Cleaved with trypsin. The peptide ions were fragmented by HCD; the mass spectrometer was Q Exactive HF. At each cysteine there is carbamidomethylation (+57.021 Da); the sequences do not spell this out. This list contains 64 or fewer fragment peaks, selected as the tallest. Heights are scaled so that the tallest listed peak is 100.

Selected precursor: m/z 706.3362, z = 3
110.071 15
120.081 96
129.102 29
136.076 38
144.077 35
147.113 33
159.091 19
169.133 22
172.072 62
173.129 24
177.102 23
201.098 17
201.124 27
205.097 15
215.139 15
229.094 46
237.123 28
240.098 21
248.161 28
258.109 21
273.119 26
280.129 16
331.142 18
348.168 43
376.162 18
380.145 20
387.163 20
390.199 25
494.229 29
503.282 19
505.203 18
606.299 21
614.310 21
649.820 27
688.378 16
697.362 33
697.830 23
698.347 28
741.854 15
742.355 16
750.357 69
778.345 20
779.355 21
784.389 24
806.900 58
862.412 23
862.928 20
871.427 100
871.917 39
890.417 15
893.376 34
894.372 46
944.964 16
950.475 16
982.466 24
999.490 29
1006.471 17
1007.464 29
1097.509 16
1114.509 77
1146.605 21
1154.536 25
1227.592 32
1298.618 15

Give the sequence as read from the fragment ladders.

The neutral mass calculated from the precursor m/z 706.3362 and charge 3+ is 2115.987 Da.

y ladder (C-terminus first), start = water + proton (19.018):
y1 147.113: +128.095 = K
y3 390.199: +243.086 = perhaps D + Q, or E + N, or G + W (order unknown)
y4 503.282: +113.083 = L/I
y6 697.362: +194.080 = perhaps G + H (order unknown)
y7 784.389: +87.027 = S
y8 871.427: +87.038 = S
y9 999.490: +128.063 = Q
y10 1114.509: +115.019 = D
y11 1227.592: +113.083 = L/I
y12 1298.618: +71.026 = A
Step from the last y ion to MH+: 818.38 = an unassigned stretch

b-ion series, N-terminus onward, starting at 1.007 (a proton):
b? 172.072: +171.065 = perhaps G + N (order unknown)
b? 229.094: +57.022 = G
b? 376.162: +147.068 = F
b? 505.203: +129.041 = E

From b 505.203, y 1298.618 and the neutral mass: 314.18 = perhaps K + W (order unknown)

What the steps support is (171.065 Da)GFE(314.18 Da)ALDQSS(194.080 Da)L(243.086 Da)K; they leave the rest open. L is written for L/I.

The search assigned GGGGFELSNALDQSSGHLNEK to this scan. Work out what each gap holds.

171.065 Da is GGG, whose residues add up to 171.064.
314.18 Da is LSN, whose residues add up to 314.159.
194.080 Da is GH, whose residues add up to 194.080.
243.086 Da is NE, whose residues add up to 243.086.
The whole peptide comes to 2115.982 Da, against 2115.987 measured.

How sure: 99%
Peak identities: immonium H 110.071, immonium F 120.081, y1-H2O+ 129.102, a3+ 144.077, y1+ 147.113, b3+ 172.072, int LS-CO 173.129, int GF-CO 177.102, a4+ 201.098, int LS 201.124, int GF 205.097, b4+ 229.094, int SNA 273.119, a5+ 348.168, b5+ 376.162, y3+ 390.199, y4+ 503.282, b6+ 505.203, y11++ 614.310, y12++ 649.820, y6+ 697.362, y13-H2O++ 697.830, y14-NH3++ 741.854, y14-NH3++ iso1 742.355, y14++ 750.357, y7+ 784.389, y15++ 806.900, y16-H2O++ 862.412, y8+ 871.427, y17++ 944.964, y9-NH3+ 982.466, y9+ 999.490, y10+ 1114.509, y11+ 1227.592, y12+ 1298.618